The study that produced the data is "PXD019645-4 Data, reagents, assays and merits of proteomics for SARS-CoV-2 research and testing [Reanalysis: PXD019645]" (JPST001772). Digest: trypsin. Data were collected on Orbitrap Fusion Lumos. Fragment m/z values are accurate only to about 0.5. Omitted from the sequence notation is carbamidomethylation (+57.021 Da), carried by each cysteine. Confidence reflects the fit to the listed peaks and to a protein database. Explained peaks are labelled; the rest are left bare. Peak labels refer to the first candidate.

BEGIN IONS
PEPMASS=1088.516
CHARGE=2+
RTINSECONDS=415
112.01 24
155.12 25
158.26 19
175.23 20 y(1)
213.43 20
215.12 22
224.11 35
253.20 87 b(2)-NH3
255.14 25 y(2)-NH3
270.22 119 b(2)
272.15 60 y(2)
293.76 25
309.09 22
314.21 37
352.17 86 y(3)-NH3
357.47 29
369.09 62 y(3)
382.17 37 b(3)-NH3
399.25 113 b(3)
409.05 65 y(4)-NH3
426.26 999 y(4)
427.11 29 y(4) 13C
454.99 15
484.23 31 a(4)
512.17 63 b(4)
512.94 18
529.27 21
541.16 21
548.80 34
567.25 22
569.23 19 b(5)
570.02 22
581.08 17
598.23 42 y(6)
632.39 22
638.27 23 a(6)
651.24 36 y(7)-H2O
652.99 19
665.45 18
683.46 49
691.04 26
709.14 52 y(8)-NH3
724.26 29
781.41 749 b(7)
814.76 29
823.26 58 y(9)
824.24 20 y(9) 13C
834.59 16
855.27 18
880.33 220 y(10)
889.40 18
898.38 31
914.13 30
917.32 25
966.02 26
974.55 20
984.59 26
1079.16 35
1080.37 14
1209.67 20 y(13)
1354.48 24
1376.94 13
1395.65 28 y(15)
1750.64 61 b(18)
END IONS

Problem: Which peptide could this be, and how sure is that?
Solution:
  LRELGPDGEEAEGPGAGDGPPR - 0.99

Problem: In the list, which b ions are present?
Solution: b2, b3, b4, b5, b7 and b18.